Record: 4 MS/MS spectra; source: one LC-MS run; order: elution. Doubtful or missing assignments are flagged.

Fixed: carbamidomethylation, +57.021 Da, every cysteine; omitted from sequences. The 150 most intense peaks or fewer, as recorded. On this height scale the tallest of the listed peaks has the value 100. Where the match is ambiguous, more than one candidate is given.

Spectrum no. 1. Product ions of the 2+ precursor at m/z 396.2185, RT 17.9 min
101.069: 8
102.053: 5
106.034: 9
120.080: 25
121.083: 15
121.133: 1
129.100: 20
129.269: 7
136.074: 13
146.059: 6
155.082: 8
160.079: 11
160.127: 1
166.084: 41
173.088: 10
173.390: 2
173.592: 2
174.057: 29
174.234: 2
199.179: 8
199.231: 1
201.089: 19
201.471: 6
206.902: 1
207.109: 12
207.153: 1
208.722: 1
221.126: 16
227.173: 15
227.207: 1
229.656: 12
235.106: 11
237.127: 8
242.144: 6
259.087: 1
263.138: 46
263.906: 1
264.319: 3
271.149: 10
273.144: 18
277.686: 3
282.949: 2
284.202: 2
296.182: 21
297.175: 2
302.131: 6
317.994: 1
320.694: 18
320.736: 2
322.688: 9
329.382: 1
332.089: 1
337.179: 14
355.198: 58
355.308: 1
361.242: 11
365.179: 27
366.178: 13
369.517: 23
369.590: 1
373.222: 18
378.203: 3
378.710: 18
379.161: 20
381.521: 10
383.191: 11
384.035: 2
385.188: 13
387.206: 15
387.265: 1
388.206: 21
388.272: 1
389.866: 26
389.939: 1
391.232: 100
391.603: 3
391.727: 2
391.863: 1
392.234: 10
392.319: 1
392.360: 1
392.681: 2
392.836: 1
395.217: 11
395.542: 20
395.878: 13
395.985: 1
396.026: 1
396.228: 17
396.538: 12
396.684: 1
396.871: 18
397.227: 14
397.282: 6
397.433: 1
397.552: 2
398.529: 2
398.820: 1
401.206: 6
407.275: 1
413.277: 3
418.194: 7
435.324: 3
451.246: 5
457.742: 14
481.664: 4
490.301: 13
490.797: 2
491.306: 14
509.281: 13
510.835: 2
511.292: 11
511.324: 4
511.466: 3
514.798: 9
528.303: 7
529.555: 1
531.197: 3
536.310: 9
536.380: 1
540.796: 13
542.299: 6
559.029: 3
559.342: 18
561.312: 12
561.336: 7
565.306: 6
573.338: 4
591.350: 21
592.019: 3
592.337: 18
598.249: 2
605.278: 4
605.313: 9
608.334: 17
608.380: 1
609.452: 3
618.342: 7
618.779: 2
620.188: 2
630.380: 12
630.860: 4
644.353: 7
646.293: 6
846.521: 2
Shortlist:
#1 EATVKPF - 0.95
Bonds covered: 5 of 6; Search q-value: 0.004
Annotation:
y(3): 391.23
y(2): 263.14
y(1): 166.08
immonium F: 120.08
y(5): 591.35
y(5) 2+: 296.18
b(2): 201.09
y(3)-H2O: 373.22
b(6)-H2O: 608.33
precursor-H2O 2+: 387.21
y(4): 490.30
b(5)-H2O: 511.29
b(4)-H2O: 383.19
a(2): 173.09
y(6)-H2O 2+: 322.69
b(4): 401.21
b(3): 302.13
a(1): 102.05
y(5)-H2O: 573.34

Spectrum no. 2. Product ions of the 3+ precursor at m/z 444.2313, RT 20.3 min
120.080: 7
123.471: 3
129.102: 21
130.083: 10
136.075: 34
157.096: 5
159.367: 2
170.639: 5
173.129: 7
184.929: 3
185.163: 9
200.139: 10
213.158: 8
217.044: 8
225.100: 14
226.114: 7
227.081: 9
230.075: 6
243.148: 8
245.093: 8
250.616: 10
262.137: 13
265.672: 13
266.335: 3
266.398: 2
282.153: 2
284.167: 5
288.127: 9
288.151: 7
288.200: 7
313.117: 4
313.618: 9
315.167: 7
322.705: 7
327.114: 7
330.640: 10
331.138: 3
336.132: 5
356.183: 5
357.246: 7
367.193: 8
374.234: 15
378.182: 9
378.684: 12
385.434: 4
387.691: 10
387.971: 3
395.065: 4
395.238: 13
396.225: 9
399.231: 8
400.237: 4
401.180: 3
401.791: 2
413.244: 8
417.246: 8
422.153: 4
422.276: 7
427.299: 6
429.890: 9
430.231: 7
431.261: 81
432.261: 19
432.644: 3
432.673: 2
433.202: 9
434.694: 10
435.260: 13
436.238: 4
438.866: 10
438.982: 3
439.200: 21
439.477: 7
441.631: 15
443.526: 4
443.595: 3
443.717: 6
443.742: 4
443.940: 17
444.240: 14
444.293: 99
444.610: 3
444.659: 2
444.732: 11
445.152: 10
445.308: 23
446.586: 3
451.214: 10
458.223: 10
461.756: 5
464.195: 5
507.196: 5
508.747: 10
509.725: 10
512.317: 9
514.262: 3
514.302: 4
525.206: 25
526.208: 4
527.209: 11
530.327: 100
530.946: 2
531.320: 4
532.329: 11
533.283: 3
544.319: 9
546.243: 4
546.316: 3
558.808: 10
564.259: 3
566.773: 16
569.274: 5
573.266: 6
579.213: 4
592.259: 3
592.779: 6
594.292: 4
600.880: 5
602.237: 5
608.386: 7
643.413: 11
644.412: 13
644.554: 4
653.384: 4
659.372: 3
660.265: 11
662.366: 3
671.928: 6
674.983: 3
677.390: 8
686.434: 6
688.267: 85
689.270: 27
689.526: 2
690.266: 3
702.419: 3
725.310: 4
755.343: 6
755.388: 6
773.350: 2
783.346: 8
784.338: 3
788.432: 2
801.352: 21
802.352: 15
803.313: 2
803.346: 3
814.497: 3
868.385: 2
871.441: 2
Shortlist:
#1 SHGQDYLVGNKL - 0.99
Bonds covered: 6 of 11; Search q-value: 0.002
Annotation:
y(5): 530.33
b(6): 688.27
y(4): 431.26
immonium Y: 136.08
b(6) isotope: 689.27
b(5): 525.21
b(7): 801.35
y(4) isotope: 432.26
y(3): 374.23
b(7) isotope: 802.35
b(2): 225.10
y(5) 2+: 265.67
y(6): 643.41
int VGNK: 399.23
b(7)-H2O: 783.35
b(5)-H2O: 507.20
int VGNK isotope: 400.24
b(5) isotope: 526.21
b(7) 2+: 401.18

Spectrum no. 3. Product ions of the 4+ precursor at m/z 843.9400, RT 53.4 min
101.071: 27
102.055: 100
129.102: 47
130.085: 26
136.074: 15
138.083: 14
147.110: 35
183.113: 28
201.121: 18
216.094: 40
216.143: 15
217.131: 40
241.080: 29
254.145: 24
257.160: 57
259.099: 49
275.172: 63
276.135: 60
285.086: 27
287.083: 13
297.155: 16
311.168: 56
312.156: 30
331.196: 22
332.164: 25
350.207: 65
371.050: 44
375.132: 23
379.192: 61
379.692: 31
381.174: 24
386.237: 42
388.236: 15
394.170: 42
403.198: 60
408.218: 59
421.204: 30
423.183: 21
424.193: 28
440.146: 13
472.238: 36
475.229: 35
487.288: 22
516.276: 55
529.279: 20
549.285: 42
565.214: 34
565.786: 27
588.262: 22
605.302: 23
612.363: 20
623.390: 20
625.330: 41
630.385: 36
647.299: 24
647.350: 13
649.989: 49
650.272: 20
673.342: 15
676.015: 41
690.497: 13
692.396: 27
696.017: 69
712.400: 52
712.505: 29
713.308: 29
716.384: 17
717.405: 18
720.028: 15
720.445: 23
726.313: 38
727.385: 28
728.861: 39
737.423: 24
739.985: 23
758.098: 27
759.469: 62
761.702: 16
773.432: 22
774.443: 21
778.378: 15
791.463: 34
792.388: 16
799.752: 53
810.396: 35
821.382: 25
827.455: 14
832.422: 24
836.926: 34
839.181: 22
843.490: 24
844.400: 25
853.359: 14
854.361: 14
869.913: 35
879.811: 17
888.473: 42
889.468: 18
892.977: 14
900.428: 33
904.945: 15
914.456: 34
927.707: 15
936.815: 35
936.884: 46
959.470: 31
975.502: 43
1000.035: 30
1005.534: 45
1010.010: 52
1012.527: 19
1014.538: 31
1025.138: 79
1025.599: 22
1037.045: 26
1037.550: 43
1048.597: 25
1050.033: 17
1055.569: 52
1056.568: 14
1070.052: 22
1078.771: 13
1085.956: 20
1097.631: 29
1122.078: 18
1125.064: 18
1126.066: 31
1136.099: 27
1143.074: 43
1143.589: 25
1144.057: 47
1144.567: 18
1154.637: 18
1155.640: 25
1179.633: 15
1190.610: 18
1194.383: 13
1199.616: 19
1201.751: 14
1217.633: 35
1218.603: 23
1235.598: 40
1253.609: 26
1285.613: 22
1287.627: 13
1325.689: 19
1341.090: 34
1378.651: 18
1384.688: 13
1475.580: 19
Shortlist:
#1 LTGLTSSIPEMILGHLFSQEELSGNSELIQK selected as M+1 - 0.60
Annotation:
immonium E: 102.06
y(6)-H2O 2+: 350.21
y(2): 275.17
y(2)-H2O: 257.16
y(1)-H2O: 129.10
y(9): 975.50
y(8): 888.47
y(13)-H2O 2+: 728.86
y(5): 630.39
y(1): 147.11
y(11): 1217.63
immonium Q: 101.07
y(1)-NH3: 130.09
b(3)-H2O: 254.15
b(8): 773.43
precursor-H2O 4+: 839.18
y(5)-H2O: 612.36
y(11)-H2O: 1199.62
y(6): 717.41
b(22)-NH3 2+: 1190.61

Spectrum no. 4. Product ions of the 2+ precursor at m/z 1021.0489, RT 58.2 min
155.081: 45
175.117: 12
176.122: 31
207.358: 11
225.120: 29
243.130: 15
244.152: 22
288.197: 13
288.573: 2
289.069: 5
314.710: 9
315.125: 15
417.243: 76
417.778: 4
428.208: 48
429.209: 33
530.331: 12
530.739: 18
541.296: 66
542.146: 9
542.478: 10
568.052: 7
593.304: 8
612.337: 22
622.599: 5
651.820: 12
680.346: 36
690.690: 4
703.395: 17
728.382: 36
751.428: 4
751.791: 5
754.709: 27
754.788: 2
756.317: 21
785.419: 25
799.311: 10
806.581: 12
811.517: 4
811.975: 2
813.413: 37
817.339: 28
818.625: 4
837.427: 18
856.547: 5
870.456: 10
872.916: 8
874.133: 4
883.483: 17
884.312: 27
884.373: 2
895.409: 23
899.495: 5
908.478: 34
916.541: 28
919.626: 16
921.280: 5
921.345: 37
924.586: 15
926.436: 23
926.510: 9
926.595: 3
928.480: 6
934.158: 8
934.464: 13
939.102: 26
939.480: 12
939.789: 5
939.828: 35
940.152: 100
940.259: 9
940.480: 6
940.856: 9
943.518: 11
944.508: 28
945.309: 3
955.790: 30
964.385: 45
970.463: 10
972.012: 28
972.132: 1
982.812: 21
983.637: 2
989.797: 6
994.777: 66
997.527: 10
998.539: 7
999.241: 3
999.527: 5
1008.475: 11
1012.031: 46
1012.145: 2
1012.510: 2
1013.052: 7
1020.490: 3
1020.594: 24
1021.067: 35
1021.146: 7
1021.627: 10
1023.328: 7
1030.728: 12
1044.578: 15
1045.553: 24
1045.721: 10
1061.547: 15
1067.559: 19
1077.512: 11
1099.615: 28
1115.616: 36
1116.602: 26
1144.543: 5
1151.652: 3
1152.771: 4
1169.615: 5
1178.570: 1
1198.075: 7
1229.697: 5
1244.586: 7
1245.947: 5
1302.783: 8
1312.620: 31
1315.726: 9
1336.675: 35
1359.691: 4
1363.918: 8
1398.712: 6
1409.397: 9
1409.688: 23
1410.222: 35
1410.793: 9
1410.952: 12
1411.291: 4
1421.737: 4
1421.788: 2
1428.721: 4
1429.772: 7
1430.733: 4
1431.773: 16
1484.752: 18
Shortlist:
#1 [+43.0058]-AAELIANSLATAGDGLIELR - 0.90
Bonds covered: 15 of 19; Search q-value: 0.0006
Annotation:
y(3): 417.24
b(5): 541.30
b(4): 428.21
precursor-H2O 2+: 1012.03
b(8): 813.41
y(11): 1115.62
b(9)-H2O: 908.48
a(8): 785.42
b(6): 612.34
b(3): 315.13
y(10): 1044.58
y(2): 288.20
y(4): 530.33
y(1): 175.12
y(9): 943.52
b(10): 997.53
y(13): 1315.73
b(9): 926.51
b(10) isotope: 998.54
y(14): 1429.77
b(15): 1398.71
b(12): 1169.62

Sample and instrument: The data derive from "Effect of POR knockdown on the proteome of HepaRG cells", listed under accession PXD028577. Species: Homo sapiens. The sample: strain: HepaRG; material: differentiated HepaRG cells. Digest: trypsin. Spectra from 6550 iFunnel Q-TOF LC/MS.